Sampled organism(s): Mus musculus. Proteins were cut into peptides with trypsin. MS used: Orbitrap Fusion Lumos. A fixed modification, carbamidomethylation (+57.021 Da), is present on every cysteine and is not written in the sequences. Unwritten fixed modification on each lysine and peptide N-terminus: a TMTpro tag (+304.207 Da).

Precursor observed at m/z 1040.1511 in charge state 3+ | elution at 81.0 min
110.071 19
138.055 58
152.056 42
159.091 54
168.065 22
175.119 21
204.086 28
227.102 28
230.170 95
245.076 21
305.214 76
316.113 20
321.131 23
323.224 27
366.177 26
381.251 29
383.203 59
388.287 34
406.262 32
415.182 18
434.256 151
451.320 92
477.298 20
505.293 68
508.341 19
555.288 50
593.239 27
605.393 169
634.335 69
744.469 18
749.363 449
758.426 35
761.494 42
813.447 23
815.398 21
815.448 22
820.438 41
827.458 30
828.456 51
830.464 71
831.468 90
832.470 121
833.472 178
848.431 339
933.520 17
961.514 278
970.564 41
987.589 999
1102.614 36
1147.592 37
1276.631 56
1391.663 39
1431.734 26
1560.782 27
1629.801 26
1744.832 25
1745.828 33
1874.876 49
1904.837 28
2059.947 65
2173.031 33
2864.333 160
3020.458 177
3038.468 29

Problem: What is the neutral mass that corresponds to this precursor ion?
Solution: 3117.431 Da [(m/z − 1.00728) × 3].

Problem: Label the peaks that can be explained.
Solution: imm(W) = 159.091; int PE = 227.102; int ED = 245.076; tag ion = 305.214; int AED = 316.113; y4++ = 381.251; int PER = 383.203; a1 = 406.262; int AEDV = 415.182; b1 = 434.256; y1 = 451.320; a2 = 477.298; b2 = 505.293; y2 = 508.341; y3 = 605.393; b3 = 634.335; y4-NH3 = 744.469; b4 = 749.363; y4 = 761.494; y12-H3PO4++ = 815.398; a5 = 820.438; b5 = 848.431; a6 = 933.520; b6 = 961.514; y6-NH3 = 970.564; y6 = 987.589; y7 = 1102.614; b7 = 1147.592; b8 = 1276.631; b9 = 1391.663; y10 = 1431.734; y11 = 1560.782; y12-H3PO4 = 1629.801; y13-H3PO4 = 1744.832; y13-H3PO4 13C = 1745.828; y15-H3PO4 = 2059.947; y16-H3PO4 = 2173.031

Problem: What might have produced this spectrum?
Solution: EAEDVIWEDS[+79.9663]EAEEDPERPGK - 99%

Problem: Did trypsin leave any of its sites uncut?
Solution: No.

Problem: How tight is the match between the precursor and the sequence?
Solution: The computed m/z is 1040.1510; the error is therefore +0.1 ppm.